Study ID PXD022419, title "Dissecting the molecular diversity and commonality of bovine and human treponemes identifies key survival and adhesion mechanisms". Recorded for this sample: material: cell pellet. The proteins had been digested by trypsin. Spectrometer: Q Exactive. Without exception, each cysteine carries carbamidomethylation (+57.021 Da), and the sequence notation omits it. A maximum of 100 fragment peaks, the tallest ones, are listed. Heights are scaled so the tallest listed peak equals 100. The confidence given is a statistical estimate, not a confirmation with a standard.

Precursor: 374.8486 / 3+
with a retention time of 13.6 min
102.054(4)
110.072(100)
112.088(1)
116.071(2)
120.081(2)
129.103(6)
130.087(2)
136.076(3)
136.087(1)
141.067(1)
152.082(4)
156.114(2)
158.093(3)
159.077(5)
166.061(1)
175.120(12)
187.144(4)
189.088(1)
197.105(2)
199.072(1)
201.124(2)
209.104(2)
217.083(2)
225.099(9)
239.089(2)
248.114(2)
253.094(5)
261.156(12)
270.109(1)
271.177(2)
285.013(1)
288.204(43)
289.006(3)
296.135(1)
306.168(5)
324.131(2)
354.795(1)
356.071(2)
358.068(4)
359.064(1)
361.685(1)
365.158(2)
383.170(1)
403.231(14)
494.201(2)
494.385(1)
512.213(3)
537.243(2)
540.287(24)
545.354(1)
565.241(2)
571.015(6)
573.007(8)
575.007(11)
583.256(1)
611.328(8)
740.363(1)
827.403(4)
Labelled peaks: {"y1 +R": 175.120, "y2 +L": 288.204, "y3 +D": 403.231, "y4 +H": 540.287, "y5 +A": 611.328, "y5(2+)": 306.168, "y7 +SE": 827.403, "b2 +HS": 225.099, "b3 +A": 296.135, "b4 +S": 383.170, "b5 +E": 512.213, "y1-NH3": 158.093, "y2-NH3": 271.177, "y6-H2O(2+)": 361.685, "b4-H2O": 365.158, "b5-H2O": 494.201, "b6-H2O": 565.241, "a2": 197.105, "int(SA-H2O)": 141.067, "int(SA)": 159.077, "int(SE-CO)": 189.088, "int(SE-H2O)": 199.072, "int(AH)": 209.104, "int(SE)": 217.083, "int(HD)": 253.094, "int(AHD)": 324.131, "immonium E": 102.054, "immonium H": 110.072, "immonium R-NH3": 112.088}
What it could be:
  HSASEAHDLR (very strong)
Mods: none; Elemental formula: C45H71N17O17; Error: +2.3 ppm; Matched intensity: 75%; Protein match: OmpA-like domain-containing protein (HMPREF9195_01671, A0AA87NRK1); Position in protein: 164-173; Precursor neutral mass: 1121.524 Da; Stretches of unproven order: H1-S2